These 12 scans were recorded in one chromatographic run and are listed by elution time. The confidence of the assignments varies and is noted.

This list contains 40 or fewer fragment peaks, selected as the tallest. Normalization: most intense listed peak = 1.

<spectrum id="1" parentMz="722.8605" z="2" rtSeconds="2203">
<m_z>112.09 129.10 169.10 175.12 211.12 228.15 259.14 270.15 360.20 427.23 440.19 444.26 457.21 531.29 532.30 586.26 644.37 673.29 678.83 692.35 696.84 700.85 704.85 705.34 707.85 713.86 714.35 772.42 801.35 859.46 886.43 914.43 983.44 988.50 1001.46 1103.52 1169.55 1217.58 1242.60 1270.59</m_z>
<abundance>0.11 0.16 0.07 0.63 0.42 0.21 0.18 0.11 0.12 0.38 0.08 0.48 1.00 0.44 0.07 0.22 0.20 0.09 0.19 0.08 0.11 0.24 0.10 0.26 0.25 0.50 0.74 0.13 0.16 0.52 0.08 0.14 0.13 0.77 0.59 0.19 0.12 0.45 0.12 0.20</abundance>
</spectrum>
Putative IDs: {"ARNDESQLSPATR": 0.99}
Monoisotopic mass: 1443.7066 Da; Backbone bonds with an ion: 10 of 12; Species: Mus musculus; Stretches of unproven order: A1-R2, P10-A11
Peak annotations:
ion	m/z
y1+	175.12
y4+	444.26
y5+	531.29
y6+	644.37
y7+	772.42
y8+	859.46
y9+	988.50
y10+	1103.52
y11+	1217.58
b2+	228.15
b4+	457.21
b5+	586.26
b6+	673.29
b7+	801.35
b8+	914.43
b9+	1001.46
b11+	1169.55
b12+	1270.59
y2-NH3+	259.14
y4-NH3+	427.23
y12-NH3++	678.83
b2-NH3+	211.12
b4-NH3+	440.19
b9-H2O+	983.44
a8+	886.43
prec-H2O++	713.86
prec-NH3++	714.35
int. PA	169.10
int. PAT	270.15
R-NH3 immonium	112.09

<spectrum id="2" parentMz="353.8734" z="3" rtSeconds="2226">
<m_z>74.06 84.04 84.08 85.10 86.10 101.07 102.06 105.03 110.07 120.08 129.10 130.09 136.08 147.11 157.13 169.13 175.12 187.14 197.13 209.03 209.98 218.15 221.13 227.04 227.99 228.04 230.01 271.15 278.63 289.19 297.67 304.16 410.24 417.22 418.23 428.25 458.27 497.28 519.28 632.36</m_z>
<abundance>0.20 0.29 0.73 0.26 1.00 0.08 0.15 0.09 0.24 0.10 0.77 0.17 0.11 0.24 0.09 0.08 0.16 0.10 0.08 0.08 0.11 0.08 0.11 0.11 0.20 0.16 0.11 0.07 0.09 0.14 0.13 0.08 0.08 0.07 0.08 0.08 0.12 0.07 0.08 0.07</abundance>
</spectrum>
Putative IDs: {"ADKILTEAAK": 0.99}
Monoisotopic mass: 1058.5972 Da; Backbone bonds with an ion: 6 of 9; Species: Mus musculus; Stretches of unproven order: A1-I4
Peak annotations:
ion	m/z
y1+	147.11
y1++	74.06
y2+	218.15
y3+	289.19
y4+	418.23
y5+	519.28
y6+	632.36
b4+	428.25
y1-H2O+	129.10
y1-NH3+	130.09
b4-H2O+	410.24
E-H2O immonium	84.04
K-NH3 immonium	84.08
L/I immonium	86.10
E immonium	102.06

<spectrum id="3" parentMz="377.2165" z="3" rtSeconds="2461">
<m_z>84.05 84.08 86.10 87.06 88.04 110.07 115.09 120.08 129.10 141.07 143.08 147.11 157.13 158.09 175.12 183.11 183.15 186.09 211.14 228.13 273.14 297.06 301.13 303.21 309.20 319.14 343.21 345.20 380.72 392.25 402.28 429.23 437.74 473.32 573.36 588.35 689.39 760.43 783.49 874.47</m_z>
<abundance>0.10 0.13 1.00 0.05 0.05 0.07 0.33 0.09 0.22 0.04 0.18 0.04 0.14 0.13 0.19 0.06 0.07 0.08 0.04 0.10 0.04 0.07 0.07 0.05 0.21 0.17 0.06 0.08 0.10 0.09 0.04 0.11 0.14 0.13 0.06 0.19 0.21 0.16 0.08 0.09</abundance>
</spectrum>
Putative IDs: {"AALNATDAVKR": 0.99}
Monoisotopic mass: 1128.6251 Da; Backbone bonds with an ion: 9 of 10; Species: Mus musculus; Stretches of unproven order: none
Peak annotations:
ion	m/z
y1+	175.12
y2+	303.21
y3+	402.28
y4+	473.32
y5+	588.35
y6+	689.39
y6++	345.20
y7+	760.43
y7++	380.72
y8+	874.47
y8++	437.74
b2+	143.08
y1-NH3+	158.09
y8-NH3++	429.23
a2+	115.09
int. NA	186.09
int. LN	228.13
K-NH3 immonium	84.08
L/I immonium	86.10
N immonium	87.06
D immonium	88.04

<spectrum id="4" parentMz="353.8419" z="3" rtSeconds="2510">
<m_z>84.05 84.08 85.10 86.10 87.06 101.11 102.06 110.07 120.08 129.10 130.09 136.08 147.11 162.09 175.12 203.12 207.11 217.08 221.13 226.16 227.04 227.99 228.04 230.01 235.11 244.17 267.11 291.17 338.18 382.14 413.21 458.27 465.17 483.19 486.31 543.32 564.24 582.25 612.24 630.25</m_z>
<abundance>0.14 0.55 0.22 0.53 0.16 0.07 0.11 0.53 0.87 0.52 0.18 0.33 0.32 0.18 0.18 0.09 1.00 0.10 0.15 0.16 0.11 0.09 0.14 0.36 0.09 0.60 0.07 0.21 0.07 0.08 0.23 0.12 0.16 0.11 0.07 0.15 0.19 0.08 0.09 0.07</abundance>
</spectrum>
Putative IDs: {"SFDEHTVPK": 0.99}
Monoisotopic mass: 1058.5033 Da; Backbone bonds with an ion: 4 of 8; Species: Mus musculus; Stretches of unproven order: S1-F2, D3-E4, H5-V7
Peak annotations:
ion	m/z
y1+	147.11
y2+	244.17
y5++	291.17
y7++	413.21
b2+	235.11
y1-H2O+	129.10
y1-NH3+	130.09
y2-H2O+	226.16
a2+	207.11
int. EH	267.11
int. HTV	338.18
int. DEH	382.14
int. DEHT	483.19
E-H2O immonium	84.05
K-NH3 immonium	84.08
K immonium	101.11
E immonium	102.06
H immonium	110.07
F immonium	120.08

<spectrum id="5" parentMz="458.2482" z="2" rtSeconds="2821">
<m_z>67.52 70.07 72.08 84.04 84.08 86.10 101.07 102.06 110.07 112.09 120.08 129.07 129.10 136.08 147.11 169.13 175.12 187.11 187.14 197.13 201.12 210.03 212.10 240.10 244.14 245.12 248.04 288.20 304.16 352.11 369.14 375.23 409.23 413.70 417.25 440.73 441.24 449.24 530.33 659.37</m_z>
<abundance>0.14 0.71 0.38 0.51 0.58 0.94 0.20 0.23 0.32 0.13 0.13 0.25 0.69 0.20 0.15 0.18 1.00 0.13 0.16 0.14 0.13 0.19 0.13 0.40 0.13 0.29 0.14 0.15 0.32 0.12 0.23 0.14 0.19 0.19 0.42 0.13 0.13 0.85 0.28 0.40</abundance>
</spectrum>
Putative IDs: {"QQELLER": 0.98}
Monoisotopic mass: 914.4821 Da; Backbone bonds with an ion: 5 of 6; Species: Mus musculus; Stretches of unproven order: none
Peak annotations:
ion	m/z
y1+	175.12
y2+	304.16
y3+	417.25
y4+	530.33
y5+	659.37
b2-NH3+	240.10
b3-NH3+	369.14
a1+	101.07
prec-H2O++	449.24
E-H2O immonium	84.04
L/I immonium	86.10
E immonium	102.06
R-NH3 immonium	112.09

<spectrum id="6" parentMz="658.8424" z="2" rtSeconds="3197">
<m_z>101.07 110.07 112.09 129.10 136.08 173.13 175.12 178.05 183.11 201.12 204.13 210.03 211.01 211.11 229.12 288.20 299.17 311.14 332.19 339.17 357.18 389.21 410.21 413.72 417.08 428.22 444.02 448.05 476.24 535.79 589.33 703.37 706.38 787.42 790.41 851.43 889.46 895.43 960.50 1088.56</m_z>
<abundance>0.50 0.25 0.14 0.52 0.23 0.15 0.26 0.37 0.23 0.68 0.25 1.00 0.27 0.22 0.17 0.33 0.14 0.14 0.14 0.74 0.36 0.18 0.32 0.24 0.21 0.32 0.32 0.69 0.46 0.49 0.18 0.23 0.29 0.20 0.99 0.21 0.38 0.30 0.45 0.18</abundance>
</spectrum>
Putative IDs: {"EVQAVSNLSGQGK": 0.99}
Monoisotopic mass: 1315.6732 Da; Backbone bonds with an ion: 10 of 12; Species: Mus musculus; Stretches of unproven order: E1-V2, G12-K13
Peak annotations:
ion	m/z
y2+	204.13
y3+	332.19
y4+	389.21
y5+	476.24
y6+	589.33
y7+	703.37
y8+	790.41
y9+	889.46
y10+	960.50
y11+	1088.56
b2+	229.12
b3+	357.18
b4+	428.22
y1-H2O+	129.10
y11-H2O++	535.79
b2-H2O+	211.11
b3-H2O+	339.17
b4-H2O+	410.21
a2+	201.12
int. VQA	299.17
Q immonium	101.07

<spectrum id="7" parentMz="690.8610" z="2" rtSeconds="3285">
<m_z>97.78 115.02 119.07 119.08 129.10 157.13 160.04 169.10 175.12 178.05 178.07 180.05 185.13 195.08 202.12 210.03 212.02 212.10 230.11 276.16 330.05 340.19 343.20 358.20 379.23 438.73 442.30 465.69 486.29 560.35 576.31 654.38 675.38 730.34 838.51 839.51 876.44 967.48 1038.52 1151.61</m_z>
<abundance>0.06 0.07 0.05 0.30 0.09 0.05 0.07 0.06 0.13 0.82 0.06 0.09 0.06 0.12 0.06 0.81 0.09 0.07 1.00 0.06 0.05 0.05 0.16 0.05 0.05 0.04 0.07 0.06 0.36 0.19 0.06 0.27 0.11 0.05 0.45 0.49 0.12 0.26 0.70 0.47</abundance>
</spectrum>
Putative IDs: {"TQIAEYDASVKR": 0.99}
Monoisotopic mass: 1379.7045 Da; Backbone bonds with an ion: 6 of 11; Species: Mus musculus; Stretches of unproven order: T1-Q2, E5-Y6, A8-K11
Peak annotations:
ion	m/z
y1+	175.12
y5+	560.35
y6+	675.38
y8+	967.48
y9+	1038.52
y10+	1151.61
y10++	576.31
b2+	230.11
b3+	343.20
b2-H2O+	212.10
a2+	202.12

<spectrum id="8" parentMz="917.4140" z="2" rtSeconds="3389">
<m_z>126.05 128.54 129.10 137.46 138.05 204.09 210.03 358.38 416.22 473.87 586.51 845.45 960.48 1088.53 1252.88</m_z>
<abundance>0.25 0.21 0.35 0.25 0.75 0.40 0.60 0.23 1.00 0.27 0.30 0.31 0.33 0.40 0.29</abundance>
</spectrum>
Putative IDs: {"QGSETDQGADGTTGIPGSR": 0.60}
Peak annotations:
ion	m/z
y4+	416.22
y9+	845.45
y10+	960.48
y12+	1088.53

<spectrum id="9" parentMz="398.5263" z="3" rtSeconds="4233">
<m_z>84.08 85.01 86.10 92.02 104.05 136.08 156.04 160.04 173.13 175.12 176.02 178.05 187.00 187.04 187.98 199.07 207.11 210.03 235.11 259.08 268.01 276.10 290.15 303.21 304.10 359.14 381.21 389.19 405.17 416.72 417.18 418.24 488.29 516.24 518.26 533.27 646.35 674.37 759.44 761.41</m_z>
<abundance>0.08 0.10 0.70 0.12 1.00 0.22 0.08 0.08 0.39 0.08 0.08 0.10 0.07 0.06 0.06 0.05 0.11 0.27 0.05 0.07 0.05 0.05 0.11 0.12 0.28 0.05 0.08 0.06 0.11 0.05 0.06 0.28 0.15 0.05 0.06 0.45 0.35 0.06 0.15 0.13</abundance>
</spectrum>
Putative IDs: {"VM[Oxidation]GPM[Oxidation]LDAATR": 0.90}
Monoisotopic mass: 1192.5580 Da; Backbone bonds with an ion: 4 of 10; Species: Mus musculus; Stretches of unproven order: V1-M5, A8-T10
Peak annotations:
ion	m/z
y1+	175.12
y4+	418.24
y5+	533.27
y6+	646.35
y5-NH3+	516.24
L/I immonium	86.10
M immonium	104.05

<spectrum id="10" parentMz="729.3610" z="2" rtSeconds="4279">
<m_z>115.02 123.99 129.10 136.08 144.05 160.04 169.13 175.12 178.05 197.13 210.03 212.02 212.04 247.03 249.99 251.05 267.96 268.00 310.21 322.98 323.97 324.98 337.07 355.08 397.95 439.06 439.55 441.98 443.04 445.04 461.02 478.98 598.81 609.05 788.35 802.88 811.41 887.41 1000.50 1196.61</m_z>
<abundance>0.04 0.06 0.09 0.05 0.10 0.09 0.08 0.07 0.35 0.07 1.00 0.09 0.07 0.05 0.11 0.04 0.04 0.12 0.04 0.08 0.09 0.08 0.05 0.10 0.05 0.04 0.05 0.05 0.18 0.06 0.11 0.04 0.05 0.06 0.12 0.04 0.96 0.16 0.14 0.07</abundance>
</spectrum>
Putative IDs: {"SSSPVLVEEEPER": 0.90}
Monoisotopic mass: 1456.7046 Da; Backbone bonds with an ion: 5 of 12; Species: Mus musculus; Stretches of unproven order: P4-V5, E8-E12
Peak annotations:
ion	m/z
y1+	175.12
y6+	788.35
y7+	887.41
y8+	1000.50
y10+	1196.61
y10++	598.81

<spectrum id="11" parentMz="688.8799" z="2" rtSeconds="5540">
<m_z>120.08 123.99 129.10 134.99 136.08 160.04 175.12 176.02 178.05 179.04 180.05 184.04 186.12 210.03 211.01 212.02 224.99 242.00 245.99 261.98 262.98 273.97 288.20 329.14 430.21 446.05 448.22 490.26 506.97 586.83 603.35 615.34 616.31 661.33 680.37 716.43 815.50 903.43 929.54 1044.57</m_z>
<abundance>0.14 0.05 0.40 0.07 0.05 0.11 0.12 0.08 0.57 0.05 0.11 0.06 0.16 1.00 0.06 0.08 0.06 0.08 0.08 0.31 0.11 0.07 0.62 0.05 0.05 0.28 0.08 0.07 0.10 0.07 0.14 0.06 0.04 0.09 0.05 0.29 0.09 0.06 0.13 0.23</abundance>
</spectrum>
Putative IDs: {"FGKDNVILSDIR": 0.99}
Monoisotopic mass: 1375.7460 Da; Backbone bonds with an ion: 10 of 11; Species: Mus musculus; Stretches of unproven order: S9-D10
Peak annotations:
ion	m/z
y1+	175.12
y2+	288.20
y4+	490.26
y5+	603.35
y6+	716.43
y7+	815.50
y8+	929.54
y9+	1044.57
y10++	586.83
y11++	615.34
b4+	448.22
b6+	661.33
b4-H2O+	430.21
prec-NH3++	680.37
int. DNV	329.14
F immonium	120.08

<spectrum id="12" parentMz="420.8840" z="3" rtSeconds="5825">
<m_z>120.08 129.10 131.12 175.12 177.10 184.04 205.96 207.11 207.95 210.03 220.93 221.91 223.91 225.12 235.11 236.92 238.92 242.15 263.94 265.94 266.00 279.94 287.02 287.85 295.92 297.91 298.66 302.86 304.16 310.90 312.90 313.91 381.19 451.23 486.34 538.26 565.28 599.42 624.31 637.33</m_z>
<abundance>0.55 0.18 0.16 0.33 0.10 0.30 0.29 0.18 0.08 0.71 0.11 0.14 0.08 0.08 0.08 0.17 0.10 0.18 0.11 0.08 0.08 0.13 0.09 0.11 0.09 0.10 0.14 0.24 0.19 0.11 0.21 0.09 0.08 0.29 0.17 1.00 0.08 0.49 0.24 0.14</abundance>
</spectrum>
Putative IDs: {"SKGFGFVSFER": 0.99}
Monoisotopic mass: 1259.6299 Da; Backbone bonds with an ion: 5 of 10; Stretches of unproven order: S1-F6
Peak annotations:
ion	m/z
y1+	175.12
y2+	304.16
y3+	451.23
y4+	538.26
y5+	637.33
b6+	624.31
F immonium	120.08

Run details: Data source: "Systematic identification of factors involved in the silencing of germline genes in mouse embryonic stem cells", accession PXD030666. The sample was taken from Mus musculus. Recorded for this sample: material: embryonic stem cells; genotype: Usp7 knockout; treatment: anti-USP7 immunoprecipitation; extract: USP7 immunoprecipitate. Cleavage enzyme: trypsin. Instrument | Q Exactive Plus.